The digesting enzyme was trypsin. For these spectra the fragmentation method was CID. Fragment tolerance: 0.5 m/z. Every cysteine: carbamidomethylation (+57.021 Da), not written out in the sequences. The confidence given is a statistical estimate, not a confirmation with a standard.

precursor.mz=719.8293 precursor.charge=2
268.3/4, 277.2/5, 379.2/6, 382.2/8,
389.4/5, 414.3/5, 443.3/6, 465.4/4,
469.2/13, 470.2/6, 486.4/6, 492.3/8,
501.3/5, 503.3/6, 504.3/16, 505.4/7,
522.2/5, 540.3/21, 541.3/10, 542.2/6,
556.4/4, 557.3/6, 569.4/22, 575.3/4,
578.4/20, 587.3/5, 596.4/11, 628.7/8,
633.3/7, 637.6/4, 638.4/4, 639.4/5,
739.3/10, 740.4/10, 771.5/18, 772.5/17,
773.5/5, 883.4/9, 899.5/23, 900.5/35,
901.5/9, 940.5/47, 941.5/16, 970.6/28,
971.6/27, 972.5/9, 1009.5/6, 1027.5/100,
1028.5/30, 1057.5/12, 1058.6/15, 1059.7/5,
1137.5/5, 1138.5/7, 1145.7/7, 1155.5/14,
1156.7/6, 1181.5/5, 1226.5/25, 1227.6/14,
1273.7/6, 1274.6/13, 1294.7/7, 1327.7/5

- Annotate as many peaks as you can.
  y3+ at 382.2, y4+ at 469.2, y5+ at 540.3, y7+ at 739.3, b4+ at 486.4, b7+ at 771.5, b8+ at 899.5, b9+ at 970.6, b10+ at 1057.5, b12+ at 1273.7, y2-H2O+ at 277.2, y5-H2O+ at 522.2, y5+ isotope at 541.3

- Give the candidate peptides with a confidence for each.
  {"IRDTDVAQASSEM[Oxidation]": "99%"}

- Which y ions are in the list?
  y3, y4, y5 and y7.

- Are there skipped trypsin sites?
  1 (after R2).

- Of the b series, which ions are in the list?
  b4, b7, b8, b9, b10 and b12.